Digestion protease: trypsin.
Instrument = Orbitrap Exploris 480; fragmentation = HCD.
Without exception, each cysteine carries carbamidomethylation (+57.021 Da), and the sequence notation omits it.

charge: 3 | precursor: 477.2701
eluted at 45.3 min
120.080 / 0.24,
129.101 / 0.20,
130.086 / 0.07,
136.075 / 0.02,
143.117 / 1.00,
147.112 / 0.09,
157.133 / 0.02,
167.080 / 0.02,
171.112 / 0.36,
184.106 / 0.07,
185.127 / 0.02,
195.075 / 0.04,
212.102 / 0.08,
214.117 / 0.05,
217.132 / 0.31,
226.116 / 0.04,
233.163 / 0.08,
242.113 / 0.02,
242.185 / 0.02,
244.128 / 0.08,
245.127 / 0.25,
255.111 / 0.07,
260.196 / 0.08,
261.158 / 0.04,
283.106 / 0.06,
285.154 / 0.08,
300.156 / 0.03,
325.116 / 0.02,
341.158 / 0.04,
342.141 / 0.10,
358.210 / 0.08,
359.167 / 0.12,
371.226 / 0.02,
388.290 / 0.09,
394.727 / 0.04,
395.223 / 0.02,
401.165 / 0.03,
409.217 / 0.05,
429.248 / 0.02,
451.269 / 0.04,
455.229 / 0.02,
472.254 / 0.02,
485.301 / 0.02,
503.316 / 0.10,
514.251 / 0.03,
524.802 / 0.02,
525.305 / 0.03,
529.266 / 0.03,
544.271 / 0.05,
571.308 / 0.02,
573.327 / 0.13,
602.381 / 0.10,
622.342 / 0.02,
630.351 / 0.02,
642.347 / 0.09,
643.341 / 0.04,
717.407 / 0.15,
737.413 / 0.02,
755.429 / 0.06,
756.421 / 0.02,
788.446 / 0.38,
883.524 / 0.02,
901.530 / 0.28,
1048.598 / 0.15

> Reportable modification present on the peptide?
Nope.

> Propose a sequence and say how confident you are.
AVNPFLADVDKLK - 99%

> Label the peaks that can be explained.
120.08 immonium F, 129.10 y1-H2O, 130.09 y1-NH3, 143.12 a2, 147.11 y1, 157.13 int. LA-CO, 171.11 b2, 184.11 int. NP-CO, 185.13 int. LA, 212.10 int. NP, 214.12 int. VN, 217.13 int. PF-CO, 233.16 int. FL-CO, 242.19 y2-H2O, 244.13 int. DK, 245.13 int. PF, 260.20 y2, 261.16 int. FL, 285.15 b3, 300.16 int. LAD, 358.21 int. PFL, 359.17 int. NPF, 388.29 y3, 394.73 y7²⁺, 401.17 int. ADVD, 429.25 int. PFLA, 451.27 y8²⁺, 472.25 int. NPFL, 485.30 y4-H2O, 503.32 y4, 524.80 y9²⁺, 544.27 int. PFLAD, 573.33 y10²⁺, 602.38 y5, 630.35 y11²⁺, 642.35 b12²⁺, 643.34 int. PFLADV, 717.41 y6, 788.45 y7, 883.52 y8-H2O, 901.53 y8, 1048.60 y9

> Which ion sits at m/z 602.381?
m/z 602.381 is labelled y5, which refers to the last 5 residues (VDKLK), charge 1+.

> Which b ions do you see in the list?
b2, b3 and b12.